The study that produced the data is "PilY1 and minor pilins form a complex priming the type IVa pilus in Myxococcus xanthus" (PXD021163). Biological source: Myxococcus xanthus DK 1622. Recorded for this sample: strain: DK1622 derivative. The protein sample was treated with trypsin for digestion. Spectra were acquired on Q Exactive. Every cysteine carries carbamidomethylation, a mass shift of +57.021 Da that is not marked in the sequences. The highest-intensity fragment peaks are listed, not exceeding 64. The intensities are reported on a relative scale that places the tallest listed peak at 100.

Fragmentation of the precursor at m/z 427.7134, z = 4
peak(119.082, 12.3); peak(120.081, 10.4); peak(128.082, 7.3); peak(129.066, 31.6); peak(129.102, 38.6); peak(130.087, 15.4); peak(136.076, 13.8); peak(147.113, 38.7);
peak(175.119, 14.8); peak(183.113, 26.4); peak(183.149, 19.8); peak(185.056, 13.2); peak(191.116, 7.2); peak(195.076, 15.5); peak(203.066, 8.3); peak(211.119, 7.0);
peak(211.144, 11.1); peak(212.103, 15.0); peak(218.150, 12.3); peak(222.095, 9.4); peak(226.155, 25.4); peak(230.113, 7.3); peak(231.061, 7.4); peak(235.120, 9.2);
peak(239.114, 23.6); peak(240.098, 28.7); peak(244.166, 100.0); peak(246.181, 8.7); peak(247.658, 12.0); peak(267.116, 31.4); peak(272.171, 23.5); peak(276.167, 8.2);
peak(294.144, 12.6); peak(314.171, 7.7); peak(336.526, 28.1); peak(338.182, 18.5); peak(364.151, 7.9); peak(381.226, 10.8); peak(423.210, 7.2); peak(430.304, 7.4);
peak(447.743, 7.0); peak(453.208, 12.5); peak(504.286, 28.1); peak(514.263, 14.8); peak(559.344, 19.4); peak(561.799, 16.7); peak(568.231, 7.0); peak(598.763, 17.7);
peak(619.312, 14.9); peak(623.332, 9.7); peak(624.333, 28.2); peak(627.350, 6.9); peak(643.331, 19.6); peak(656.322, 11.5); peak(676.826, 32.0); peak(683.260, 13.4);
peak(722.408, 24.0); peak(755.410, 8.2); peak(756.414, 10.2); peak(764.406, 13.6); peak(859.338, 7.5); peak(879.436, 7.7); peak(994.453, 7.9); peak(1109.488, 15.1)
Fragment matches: 147.113 -> y1 +K | 244.166 -> y2 +P | 381.226 -> y3 +H | 191.116 -> y3(2+) | 247.658 -> y4(2+) +I | 447.743 -> y7(2+) +RDE | 504.286 -> y8(2+) +L | 336.526 -> y8(3+) | 561.799 -> y9(2+) +D | 619.312 -> y10(2+) +D | 676.826 -> y11(2+) +D | 129.102 -> y1-18 | 130.087 -> y1-17 | 226.155 -> y2-18 | 239.114 -> b2-18 | 240.098 -> b2-17 | 338.182 -> b3-18 | 453.208 -> b4-18 | 568.231 -> b5-18 | 683.260 -> b6-18 | 598.763 -> b10-18(2+) | 423.210 -> p-18(4+) | 203.066 -> internal DD-28 | 231.061 -> internal DD | 235.120 -> internal HP | 514.263 -> internal LRDE
Candidates:
1) QQVDDDLRDEIHPK	0.99
Mods: none
Calculated monoisotopic mass: 1706.8224 Da
Precursor error: +1.2 ppm
Intensity explained: 51%
Bond coverage: 9 of 13
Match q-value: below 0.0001
From protein: ATP-dependent protease ATPase subunit HslU (hslU, Q1D801)
Neutral mass: 1706.824 Da
Order not shown by the fragments: Q1-V3, R8-E10